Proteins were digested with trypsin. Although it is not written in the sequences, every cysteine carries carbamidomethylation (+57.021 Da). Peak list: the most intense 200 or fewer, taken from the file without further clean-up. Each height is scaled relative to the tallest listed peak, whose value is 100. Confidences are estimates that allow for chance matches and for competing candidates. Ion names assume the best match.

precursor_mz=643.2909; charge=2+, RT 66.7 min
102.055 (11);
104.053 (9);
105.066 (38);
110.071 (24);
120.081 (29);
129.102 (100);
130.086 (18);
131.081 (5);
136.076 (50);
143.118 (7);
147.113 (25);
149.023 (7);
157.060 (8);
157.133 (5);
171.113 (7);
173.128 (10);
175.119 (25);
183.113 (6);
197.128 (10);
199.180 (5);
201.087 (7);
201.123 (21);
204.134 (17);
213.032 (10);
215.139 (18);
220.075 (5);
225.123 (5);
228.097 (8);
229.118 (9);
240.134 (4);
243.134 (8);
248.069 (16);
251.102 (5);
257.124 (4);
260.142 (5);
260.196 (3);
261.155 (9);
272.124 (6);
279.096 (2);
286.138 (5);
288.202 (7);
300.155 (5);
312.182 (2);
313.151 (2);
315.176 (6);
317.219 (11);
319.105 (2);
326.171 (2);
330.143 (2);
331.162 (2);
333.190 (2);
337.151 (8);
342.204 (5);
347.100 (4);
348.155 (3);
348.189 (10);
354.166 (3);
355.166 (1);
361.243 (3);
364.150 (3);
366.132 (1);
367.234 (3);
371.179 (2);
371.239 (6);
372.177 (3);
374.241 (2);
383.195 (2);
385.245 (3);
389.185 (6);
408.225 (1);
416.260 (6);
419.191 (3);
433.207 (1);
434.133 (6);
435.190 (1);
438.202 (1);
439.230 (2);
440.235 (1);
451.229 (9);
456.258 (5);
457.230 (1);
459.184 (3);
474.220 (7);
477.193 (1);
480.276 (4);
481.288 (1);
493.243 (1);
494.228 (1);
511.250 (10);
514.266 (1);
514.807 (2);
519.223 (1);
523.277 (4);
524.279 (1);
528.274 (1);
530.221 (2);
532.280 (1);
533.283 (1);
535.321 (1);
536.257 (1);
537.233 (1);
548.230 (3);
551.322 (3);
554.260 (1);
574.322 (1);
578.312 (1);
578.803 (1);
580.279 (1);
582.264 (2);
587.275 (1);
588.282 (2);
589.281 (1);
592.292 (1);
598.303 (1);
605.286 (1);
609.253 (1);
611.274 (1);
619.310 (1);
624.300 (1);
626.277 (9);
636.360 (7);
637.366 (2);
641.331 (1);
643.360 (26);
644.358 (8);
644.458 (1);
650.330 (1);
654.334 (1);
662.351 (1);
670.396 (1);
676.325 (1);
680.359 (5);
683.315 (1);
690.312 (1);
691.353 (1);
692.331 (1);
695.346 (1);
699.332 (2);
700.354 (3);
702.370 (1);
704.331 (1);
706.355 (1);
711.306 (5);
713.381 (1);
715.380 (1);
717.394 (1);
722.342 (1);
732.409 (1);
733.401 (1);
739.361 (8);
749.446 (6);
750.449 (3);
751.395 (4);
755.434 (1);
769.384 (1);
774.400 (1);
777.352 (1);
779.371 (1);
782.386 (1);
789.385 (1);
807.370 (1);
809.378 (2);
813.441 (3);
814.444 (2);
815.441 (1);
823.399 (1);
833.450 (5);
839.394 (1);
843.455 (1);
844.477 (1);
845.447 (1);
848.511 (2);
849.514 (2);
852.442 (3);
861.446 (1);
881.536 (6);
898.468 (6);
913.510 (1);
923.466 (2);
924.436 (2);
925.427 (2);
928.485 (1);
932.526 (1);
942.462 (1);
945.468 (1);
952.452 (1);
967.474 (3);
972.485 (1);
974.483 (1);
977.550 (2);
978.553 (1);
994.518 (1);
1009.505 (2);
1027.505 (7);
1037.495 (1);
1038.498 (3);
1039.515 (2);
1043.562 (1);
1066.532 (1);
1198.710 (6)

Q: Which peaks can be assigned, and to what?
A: 147.113 [y1], 261.155 [y2], 348.189 [y3], 511.250 [y4], 626.277 [y5], 739.361 [y6], 852.442 [y7], 967.474 [y8], 248.069 [b2], 319.105 [b3], 434.133 [b4], 129.102 [y1-18], 130.086 [y1-17], 331.162 [y3-17], 493.243 [y4-18], 494.228 [y4-17], 609.253 [y5-17], 220.075 [a2], 300.155 [int. ADI], 342.204 [int. DIL], 347.100 [int. CAD], 457.230 [int. DILD], 136.076 [Imm-Y]

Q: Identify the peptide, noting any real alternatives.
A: SCADILDYSNK
Conf.: 0.99
Alternatives: none in contention
Another precursor seems to contribute: MKEFAEAYLGK/2 at m/z 643.83, with 204.134 [y2], 260.142 [b2], 317.219 [y3], 389.185 [b3], 551.322 [y5], 680.359 [y6], 751.395 [y7], 807.370 [b7], 898.468 [y8], 1027.505 [y9]